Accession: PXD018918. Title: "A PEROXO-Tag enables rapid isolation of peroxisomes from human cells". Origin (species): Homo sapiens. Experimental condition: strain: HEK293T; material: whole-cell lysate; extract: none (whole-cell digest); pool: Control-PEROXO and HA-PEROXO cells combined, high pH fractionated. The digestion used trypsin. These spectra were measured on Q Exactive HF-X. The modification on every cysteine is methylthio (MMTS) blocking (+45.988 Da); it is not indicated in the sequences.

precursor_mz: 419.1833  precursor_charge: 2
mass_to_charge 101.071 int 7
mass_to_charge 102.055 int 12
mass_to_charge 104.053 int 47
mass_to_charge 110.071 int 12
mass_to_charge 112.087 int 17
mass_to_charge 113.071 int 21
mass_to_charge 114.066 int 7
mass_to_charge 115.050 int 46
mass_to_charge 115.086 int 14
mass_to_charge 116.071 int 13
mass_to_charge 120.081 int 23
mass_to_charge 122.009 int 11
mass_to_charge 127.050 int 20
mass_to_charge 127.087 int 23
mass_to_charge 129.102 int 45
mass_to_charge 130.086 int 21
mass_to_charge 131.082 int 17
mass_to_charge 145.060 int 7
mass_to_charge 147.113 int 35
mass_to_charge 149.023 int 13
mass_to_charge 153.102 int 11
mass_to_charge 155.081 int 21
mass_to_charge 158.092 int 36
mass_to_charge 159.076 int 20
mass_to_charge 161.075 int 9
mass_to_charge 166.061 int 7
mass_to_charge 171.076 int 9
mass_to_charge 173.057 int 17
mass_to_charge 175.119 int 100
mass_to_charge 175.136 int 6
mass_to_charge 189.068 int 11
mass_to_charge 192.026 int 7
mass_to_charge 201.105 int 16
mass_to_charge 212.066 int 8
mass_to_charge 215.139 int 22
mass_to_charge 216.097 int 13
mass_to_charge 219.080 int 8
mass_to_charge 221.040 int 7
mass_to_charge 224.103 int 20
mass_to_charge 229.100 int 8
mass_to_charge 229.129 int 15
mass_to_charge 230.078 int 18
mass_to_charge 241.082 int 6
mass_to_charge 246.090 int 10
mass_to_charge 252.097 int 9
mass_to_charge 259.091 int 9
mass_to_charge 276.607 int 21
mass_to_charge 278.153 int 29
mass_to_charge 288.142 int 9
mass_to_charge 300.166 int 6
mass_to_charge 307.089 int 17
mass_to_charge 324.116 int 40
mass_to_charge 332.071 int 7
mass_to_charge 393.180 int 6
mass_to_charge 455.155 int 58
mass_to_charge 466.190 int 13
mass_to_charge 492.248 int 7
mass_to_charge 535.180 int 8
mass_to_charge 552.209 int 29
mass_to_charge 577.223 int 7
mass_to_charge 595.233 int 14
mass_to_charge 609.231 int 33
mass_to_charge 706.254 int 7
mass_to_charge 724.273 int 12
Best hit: IEECAAR
Posterior probability: 0.95
Competing matches: none
Mods: only the fixed ones; Error: -0.0 ppm; Share of listed intensity explained: 22%; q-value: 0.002; Protein match: Methylmalonyl-CoA mutase, mitochondrial (MMUT, P22033); Residues: 468-474; Neutral mass: 836.352 Da
Assigned peaks:
175.12 → y1
158.09 → y1-NH3
215.14 → a2
112.09 → immonium R-NH3
229.13 → y2-NH3
595.23 → y5
466.19 → y4
724.27 → y6
102.06 → immonium E
577.22 → y5-H2O
706.25 → y6-H2O
300.17 → y3-NH3